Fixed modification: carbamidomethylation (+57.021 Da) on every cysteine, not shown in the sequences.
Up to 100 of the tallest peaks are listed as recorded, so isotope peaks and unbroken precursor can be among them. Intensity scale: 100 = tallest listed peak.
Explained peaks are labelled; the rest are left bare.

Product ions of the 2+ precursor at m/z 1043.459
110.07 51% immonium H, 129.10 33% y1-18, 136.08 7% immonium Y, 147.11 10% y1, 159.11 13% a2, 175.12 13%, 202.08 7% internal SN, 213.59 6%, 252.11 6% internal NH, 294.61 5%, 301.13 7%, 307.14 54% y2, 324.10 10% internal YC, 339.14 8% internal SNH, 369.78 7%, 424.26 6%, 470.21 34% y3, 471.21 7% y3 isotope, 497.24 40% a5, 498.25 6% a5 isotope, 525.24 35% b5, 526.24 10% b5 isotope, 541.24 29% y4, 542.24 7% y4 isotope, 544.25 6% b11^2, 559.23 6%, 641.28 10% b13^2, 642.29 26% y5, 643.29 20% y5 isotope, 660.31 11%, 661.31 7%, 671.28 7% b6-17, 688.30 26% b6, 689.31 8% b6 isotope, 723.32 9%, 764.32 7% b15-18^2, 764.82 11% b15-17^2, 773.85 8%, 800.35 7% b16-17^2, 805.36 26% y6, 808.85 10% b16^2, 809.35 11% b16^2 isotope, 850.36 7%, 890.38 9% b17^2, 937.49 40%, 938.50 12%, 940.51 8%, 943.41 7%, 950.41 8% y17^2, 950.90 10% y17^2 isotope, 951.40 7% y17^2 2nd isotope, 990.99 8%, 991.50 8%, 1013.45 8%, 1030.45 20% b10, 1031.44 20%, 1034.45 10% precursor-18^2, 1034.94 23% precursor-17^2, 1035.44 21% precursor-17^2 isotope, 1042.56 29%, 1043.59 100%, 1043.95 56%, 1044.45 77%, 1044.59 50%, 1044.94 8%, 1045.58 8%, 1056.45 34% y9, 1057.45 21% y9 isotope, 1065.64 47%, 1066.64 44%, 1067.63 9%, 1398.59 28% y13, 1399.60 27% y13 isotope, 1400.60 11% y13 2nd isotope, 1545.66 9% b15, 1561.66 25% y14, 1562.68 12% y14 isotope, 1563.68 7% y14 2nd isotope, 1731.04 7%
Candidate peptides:
1. SVSNHYGGLDGGHYTAYCK (0.99)
PTMs: only the fixed ones
Formula: C90H128N26O30S
Theoretical neutral mass: 2084.9010 Da
Explained intensity: 56%
Source protein: Ubiquitin carboxyl-terminal hydrolase 8 (USP8, P40818)
Residues: 1055-1073
Neutral mass: 2084.903 Da

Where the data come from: Sample origin: Homo sapiens. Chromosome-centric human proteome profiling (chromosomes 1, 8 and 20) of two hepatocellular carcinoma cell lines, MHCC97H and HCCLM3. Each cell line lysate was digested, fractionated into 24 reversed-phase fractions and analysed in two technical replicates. Recorded for this sample: run type: fraction series; strain: MHCC97H; material: cells; health: hepatocellular carcinoma; method: Q Exactive, data-dependent LC-MS/MS. Fragmentation by HCD.